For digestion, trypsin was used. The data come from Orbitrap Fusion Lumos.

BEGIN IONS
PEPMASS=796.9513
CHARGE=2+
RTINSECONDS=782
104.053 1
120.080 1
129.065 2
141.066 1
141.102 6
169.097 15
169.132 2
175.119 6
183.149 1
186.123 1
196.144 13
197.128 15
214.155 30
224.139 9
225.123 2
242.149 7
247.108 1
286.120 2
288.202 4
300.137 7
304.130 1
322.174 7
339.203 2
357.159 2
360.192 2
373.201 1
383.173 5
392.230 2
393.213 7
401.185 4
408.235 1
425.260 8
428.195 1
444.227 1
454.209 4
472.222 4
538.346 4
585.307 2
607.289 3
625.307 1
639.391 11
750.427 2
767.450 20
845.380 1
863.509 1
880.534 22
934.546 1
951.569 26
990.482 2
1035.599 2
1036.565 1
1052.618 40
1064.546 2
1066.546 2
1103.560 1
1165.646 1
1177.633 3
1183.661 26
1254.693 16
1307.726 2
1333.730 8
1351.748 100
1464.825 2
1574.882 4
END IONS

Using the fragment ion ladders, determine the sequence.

For precursor m/z 796.9513 and charge 2+: neutral mass 1591.888 Da.

y ions, from the C-terminus, starting at water plus a proton (19.018):
y1 175.119: +156.101 = R
y2 288.202: +113.083 = L/I
y3 425.260: +137.058 = H
y4 538.346: +113.086 = L/I
y5 639.391: +101.045 = T
y6 767.450: +128.059 = Q
y7 880.534: +113.084 = L/I
y8 951.569: +71.035 = A
y9 1052.618: +101.049 = T
y10 1183.661: +131.043 = M
y11 1254.693: +71.032 = A
y12 1351.748: +97.055 = P
y13 1464.825: +113.077 = L/I
Between the last y ion and the whole peptide (MH+): 128.07 = Q

b series (read from the N-terminus; start 1.007, a proton):
b2 242.149: +241.142 = a gap (could be L/I + Q, in either order)
b3 339.203: +97.054 = P

Result: QLPAMTALQTLHLR, 1591.887 Da (calculated). The ladders do not distinguish L from I.

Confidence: secure
What each peak is: 175.119 y1, 288.202 y2, 425.260 y3, 538.346 y4, 639.391 y5, 767.450 y6, 880.534 y7, 951.569 y8, 1052.618 y9, 1183.661 y10, 1254.693 y11, 1351.748 y12, 1464.825 y13, 242.149 b2, 339.203 b3, 408.235 y3-NH3, 750.427 y6-NH3, 863.509 y7-NH3, 934.546 y8-NH3, 1035.599 y9-NH3, 1165.646 y10-H2O, 1333.730 y12-H2O, 224.139 b2-H2O, 225.123 b2-NH3, 322.174 b3-NH3, 392.230 b4-H2O, 393.213 b4-NH3, 214.155 a2, 141.102 internal PA-CO, 169.097 internal PA, 286.120 internal AMT-H2O, 300.137 internal PAM, 304.130 internal AMT, 401.185 internal PAMT, 472.222 internal PAMTA, 585.307 internal PAMTAL, 104.053 M immonium